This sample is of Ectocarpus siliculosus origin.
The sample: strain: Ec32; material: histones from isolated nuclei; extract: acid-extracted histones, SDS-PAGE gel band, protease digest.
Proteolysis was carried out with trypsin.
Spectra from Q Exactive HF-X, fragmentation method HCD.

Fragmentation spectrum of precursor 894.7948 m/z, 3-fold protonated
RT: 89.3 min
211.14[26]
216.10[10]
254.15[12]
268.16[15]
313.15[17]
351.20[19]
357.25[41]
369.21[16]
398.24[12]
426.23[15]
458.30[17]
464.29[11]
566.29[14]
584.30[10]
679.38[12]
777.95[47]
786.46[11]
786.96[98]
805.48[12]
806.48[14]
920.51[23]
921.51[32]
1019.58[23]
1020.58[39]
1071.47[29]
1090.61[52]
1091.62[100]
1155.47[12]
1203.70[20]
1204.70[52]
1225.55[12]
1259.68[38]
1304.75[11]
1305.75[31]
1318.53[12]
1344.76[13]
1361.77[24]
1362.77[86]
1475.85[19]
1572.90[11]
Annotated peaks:
1071.47 → b10+
1225.55 → b12+
1259.68 → y11+
Putative peptide: ITFHGEADEAPGVVPGDIIFIVEEK (tentative)
Measured neutral mass: 2681.363 Da